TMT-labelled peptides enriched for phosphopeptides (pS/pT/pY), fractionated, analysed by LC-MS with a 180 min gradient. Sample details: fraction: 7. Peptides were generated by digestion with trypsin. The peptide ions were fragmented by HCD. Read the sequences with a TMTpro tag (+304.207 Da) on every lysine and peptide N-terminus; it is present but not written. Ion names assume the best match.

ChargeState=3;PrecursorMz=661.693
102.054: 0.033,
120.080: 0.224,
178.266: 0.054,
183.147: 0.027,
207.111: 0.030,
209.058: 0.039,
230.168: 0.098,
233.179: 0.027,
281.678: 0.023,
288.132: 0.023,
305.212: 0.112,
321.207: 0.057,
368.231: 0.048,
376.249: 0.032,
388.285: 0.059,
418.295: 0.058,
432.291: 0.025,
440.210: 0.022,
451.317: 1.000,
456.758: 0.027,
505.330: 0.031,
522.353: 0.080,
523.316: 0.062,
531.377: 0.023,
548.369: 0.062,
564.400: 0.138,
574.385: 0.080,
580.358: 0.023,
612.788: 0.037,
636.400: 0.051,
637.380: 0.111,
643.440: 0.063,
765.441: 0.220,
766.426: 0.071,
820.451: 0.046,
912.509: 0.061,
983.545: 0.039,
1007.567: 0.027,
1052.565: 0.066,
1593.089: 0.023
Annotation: y1 451.317; y2 522.353; y3 637.380; y4 766.426; b1 376.249; b2 523.316; b3 636.400; b4 765.441; b5 912.509; b6 983.545; y2-17 505.330; b7-18 1052.565; imm E 102.054; imm F 120.080; whole tag 305.212
First choice: AFIEFASFEDAK
Est. probability: 99%
Could also be: -
Chemical formula: C81[13C]14H141N15[15N]4O26 | Calculated mass: 1982.0646 Da | Explained intensity: 66% | Bond coverage: 10 of 11 | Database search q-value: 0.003 | Precursor neutral mass: 1982.057 Da | Peptide ends: one end was not made by the enzyme